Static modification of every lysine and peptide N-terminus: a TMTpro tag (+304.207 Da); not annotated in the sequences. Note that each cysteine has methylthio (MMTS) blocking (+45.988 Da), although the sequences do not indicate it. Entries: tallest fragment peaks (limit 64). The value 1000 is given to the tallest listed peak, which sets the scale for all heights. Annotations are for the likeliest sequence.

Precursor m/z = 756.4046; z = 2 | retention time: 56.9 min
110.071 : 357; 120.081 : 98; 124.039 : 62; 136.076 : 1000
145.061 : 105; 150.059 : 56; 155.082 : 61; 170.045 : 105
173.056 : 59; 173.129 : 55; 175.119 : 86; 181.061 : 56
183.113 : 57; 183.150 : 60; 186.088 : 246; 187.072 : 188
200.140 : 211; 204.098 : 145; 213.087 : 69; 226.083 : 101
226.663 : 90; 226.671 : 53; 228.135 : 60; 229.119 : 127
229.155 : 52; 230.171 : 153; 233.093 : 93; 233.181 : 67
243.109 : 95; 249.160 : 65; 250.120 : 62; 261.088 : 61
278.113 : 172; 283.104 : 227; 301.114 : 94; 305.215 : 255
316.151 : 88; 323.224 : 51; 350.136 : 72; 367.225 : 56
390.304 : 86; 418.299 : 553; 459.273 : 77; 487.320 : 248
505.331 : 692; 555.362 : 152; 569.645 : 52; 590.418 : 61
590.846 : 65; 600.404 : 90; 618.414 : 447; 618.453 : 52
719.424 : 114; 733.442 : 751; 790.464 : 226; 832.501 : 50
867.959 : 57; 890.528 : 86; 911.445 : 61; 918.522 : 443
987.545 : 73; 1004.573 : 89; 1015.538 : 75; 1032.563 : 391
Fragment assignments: y2 = 204.098, b1 = 418.299, b2 = 505.331, b3 = 618.414, b4 = 733.442, b5 = 790.464, b6 = 918.522, b7 = 1032.563, y2-H2O = 186.088, y2-NH3 = 187.072, y3-NH3 = 350.136, b2-H2O = 487.320, b3-H2O = 600.404, b7-NH3 = 1015.538, a1 = 390.304, a3 = 590.418, a6 = 890.528, a7 = 1004.573, int. DG-CO = 145.061, int. DG = 173.056, int. NI-CO = 200.140, int. NI = 228.135, int. LD = 229.119, int. QN = 243.109, int. YN-CO = 250.120, int. YN = 278.113, int. DGQ = 301.114, int. SLD = 316.151, Y immonium = 136.076, tag ion = 305.215
Candidate: LSLDGQNIYNA (very strong)
Mods: only the fixed ones
Formula: C60[13C]7H107N15[15N]2O22
Monoisotopic mass: 1510.7952 Da
Mass error: -0.4 ppm
Share of listed intensity explained: 71%
Cleavages seen: 8 of 10
Protein match: Polypyrimidine tract-binding protein 1 (PTBP1, P26599)
Protein positions: 239-249

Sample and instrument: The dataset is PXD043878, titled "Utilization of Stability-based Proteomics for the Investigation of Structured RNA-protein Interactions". The sample analysed here came from Homo sapiens. Recorded for this sample: strain: LNCaP; material: nuclear lysate. Digestion of the proteins employed trypsin. The instrument was Orbitrap Exploris 480, and the fragmentation method was HCD.